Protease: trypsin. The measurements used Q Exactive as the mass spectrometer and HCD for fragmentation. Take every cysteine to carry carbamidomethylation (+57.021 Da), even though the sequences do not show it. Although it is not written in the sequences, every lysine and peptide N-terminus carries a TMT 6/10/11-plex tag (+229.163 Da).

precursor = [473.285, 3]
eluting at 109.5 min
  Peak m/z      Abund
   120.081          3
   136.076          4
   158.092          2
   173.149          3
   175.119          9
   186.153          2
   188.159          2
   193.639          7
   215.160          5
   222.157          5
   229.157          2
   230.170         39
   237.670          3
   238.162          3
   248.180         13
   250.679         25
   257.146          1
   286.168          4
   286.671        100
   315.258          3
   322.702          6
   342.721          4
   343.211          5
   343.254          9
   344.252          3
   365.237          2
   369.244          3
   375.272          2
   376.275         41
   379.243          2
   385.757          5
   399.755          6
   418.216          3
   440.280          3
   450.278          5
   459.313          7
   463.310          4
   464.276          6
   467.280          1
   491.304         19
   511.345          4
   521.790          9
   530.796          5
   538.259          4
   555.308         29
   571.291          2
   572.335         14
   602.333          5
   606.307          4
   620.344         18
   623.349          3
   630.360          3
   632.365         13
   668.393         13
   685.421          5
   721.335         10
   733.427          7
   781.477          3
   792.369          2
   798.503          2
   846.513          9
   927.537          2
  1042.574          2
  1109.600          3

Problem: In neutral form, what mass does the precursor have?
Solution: 1416.833 Da, i.e. (m/z − 1.00728) × 3.

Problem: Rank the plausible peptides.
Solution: RADILEDK (0.99)

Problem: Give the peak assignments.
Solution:
  286.671 b3^2+
  376.275 y1
  230.170 tag ion
  555.308 b3-17
  491.304 y2
  620.344 y3
  572.335 b3
  668.393 b4-17
  521.790 b7^2+
  846.513 y5
  193.639 b1^2+
  733.427 y4
  464.276 b6^2+
  399.755 b5^2+
  685.421 b4
  602.333 y3-18
  343.211 b4^2+
  440.280 b2-17
  781.477 b5-17
  1042.574 b7
  229.157 b2^2+
  798.503 b5
  927.537 b6
  467.280 precursor-18^3+

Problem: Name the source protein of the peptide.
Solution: Heterogeneous nuclear ribonucleoprotein M (HNRNPM, P52272), residues 232 to 239.

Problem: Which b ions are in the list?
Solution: b1, b2, b3, b4, b5, b6 and b7.

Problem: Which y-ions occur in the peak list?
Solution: y1, y2, y3, y4 and y5.